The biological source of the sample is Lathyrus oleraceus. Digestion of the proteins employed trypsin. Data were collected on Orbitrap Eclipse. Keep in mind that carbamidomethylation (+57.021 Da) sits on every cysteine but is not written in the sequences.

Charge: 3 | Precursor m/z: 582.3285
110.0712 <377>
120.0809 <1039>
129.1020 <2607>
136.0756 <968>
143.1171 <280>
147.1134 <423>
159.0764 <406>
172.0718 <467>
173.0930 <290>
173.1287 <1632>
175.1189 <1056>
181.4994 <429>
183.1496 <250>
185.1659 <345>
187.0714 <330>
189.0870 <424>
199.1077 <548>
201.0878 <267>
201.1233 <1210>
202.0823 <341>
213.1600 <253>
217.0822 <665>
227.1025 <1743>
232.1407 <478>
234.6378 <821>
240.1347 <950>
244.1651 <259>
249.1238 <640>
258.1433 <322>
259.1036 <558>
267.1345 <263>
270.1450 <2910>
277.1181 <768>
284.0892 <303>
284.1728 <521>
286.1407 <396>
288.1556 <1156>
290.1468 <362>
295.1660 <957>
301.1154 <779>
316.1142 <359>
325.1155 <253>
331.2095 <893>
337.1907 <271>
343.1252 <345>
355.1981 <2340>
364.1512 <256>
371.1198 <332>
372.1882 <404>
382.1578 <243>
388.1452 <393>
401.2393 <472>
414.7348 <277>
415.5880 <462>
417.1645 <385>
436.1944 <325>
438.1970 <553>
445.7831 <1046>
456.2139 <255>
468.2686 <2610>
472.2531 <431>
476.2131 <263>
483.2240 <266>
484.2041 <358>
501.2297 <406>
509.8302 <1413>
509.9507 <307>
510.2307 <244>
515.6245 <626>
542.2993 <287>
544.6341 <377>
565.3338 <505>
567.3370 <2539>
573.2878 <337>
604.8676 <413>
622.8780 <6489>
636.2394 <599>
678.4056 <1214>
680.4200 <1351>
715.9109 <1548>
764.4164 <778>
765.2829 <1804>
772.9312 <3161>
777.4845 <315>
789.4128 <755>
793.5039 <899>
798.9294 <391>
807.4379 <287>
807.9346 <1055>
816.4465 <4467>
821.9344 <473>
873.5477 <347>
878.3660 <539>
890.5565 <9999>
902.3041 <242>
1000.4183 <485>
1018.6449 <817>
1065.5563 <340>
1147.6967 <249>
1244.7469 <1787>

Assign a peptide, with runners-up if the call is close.
LSNGEPEKPLIVHVGR [confident]

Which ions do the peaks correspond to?
890.5565  y8
622.8780  y11^2
816.4465  y15^2
772.9312  y14^2
468.2686  y4
567.3370  y5
355.1981  PEK internal
1244.7469  y11
227.1025  EP internal
173.1287  a2
715.9109  y13^2
509.8302  y9^2
680.4200  y6
201.1233  b2
175.1189  y1
807.9346  y15-NH3^2
445.7831  y8^2
240.1347  EK-H2O internal
793.5039  y7
331.2095  y3
234.6378  y4^2
1018.6449  y9
301.1154  NGE internal
764.4164  y14-NH3^2
515.6245  y14^3
259.1036  SNG internal
199.1077  EP-CO internal
284.1728  y5^2
565.3338  PEKPL internal
232.1407  y2
172.0718  NG internal
159.0764  GE-CO internal
501.2297  b5
372.1882  b4
388.1452  SNGE internal
110.0712  imm. H
544.6341  y15^3
484.2041  b5-NH3
185.1659  IV-CO internal
202.0823  SN internal
1065.5563  b10
187.0714  GE internal
258.1433  EK internal
807.4379  y15-H2O^2
483.2240  b5-H2O
213.1600  IV internal
1147.6967  y10